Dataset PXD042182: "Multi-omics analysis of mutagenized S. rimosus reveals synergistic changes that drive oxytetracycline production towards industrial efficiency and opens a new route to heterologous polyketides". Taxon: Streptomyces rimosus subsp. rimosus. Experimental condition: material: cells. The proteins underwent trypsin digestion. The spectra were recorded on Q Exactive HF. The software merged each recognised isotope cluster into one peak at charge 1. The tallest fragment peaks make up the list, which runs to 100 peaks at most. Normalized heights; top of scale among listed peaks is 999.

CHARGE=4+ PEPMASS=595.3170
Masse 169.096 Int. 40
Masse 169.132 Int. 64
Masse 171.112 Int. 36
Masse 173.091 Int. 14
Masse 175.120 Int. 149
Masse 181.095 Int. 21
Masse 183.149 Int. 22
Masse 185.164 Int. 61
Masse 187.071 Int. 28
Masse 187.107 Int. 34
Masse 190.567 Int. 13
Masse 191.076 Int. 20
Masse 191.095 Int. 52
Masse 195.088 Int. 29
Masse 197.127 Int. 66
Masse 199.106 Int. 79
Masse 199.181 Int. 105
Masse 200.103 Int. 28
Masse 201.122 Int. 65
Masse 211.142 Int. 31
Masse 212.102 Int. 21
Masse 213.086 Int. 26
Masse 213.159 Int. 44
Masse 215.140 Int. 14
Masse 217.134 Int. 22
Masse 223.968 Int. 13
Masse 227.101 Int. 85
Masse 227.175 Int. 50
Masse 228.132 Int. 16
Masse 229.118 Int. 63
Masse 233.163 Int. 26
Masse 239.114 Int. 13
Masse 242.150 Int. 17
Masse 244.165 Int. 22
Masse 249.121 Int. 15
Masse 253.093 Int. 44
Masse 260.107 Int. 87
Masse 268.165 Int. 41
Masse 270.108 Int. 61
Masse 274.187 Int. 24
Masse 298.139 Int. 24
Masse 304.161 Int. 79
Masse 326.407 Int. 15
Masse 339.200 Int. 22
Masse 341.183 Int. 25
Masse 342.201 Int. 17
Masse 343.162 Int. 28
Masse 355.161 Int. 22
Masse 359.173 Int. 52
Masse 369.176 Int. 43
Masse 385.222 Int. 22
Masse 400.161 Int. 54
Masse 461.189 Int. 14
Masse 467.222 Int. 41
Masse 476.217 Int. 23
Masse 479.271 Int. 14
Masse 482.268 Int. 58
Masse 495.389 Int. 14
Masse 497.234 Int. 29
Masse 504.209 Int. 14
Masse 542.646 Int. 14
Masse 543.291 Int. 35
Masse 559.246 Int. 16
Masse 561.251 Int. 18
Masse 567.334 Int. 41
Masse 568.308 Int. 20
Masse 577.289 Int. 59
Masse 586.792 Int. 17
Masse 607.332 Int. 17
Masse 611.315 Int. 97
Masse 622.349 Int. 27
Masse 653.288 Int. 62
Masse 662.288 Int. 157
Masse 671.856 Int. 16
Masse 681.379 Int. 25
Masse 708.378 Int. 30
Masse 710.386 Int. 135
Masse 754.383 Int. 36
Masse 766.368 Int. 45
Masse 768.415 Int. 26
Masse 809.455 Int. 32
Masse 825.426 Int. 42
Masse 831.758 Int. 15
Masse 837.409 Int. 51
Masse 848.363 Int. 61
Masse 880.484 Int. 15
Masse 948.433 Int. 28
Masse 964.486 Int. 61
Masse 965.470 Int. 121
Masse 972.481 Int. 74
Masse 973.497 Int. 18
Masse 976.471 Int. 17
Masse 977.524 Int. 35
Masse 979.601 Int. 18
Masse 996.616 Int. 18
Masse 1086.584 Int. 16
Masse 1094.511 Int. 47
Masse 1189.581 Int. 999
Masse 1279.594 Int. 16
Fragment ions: 175.120 = y1; 274.187 = y2; 754.383 = y6; 825.426 = y7; 972.481 = y8; 543.291 = y9^2; 385.222 = b3; 482.268 = b4; 611.315 = b5; 710.386 = b6; 809.455 = b7; 880.484 = b8; 369.176 = y6-NH3^2; 768.415 = b15-H2O^2
Candidates:
#1 RLDPEVVAAADGVIFAHDVEVR (confidence 0.99)
Mods: none; Formula: C105H168N30O33; Theoretical neutral mass: 2377.2390 Da; Error: -0.0 ppm; Cleavages seen: 12 of 21; Protein: PTS system fructose-specific EIIABC component (fruA, A0ABY3Z528); Position in protein: 237-258; Species: Streptomyces rimosus; Observed mass: 2377.239 Da